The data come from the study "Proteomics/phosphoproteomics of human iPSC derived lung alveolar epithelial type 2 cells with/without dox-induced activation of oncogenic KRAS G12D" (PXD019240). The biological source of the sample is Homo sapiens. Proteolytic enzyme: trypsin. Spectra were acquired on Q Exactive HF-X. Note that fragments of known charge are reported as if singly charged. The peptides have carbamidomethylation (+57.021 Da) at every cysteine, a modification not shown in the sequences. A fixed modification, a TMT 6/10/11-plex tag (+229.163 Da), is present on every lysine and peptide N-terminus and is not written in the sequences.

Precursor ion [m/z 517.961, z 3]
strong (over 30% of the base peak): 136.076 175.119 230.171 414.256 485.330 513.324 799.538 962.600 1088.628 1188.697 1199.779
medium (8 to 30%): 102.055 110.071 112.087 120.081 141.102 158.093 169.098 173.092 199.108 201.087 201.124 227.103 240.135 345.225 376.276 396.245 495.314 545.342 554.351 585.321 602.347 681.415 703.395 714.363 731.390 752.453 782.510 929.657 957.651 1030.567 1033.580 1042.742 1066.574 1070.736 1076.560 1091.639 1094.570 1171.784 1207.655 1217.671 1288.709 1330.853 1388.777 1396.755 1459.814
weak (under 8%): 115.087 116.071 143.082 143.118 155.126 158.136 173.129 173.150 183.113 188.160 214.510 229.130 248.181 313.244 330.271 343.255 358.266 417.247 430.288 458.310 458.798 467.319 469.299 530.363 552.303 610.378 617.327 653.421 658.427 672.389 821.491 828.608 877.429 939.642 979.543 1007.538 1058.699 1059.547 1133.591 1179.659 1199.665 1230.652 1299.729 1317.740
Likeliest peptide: TRDEYLSLVAR
Assignment confidence: 99%
Other contenders: none
Mods: only the fixed ones | Molecular formula: C65[13C]4H115N18[15N]O21 | Calculated monoisotopic mass: 1550.8619 Da | Intensity explained: 31% | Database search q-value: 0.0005 | Source protein: Mediator of RNA polymerase II transcription subunit 15 (MED15, Q96RN5) | Protein's organism: Homo sapiens | Stretches of unproven order: T1-D3, V9-A10
Peak labels: immonium E (102.055); immonium R-NH3 (112.087); immonium Y (136.076); y1-NH3 (158.093); y1 (175.119); y2-NH3 (229.130); intact tag (230.171); y3 (345.225); y4 (458.310); y5 (545.342); b3-NH3 (585.321); b3 (602.347); y6 (658.427); a4 (703.395); b4-NH3 (714.363); b4 (731.390); y7 (821.491); b5-NH3 (877.429); a6 (979.543); b6 (1007.538); a7 (1066.574); b7-H2O (1076.560); b7 (1094.570); a8 (1179.659); b8 (1207.655); b9-H2O (1288.709)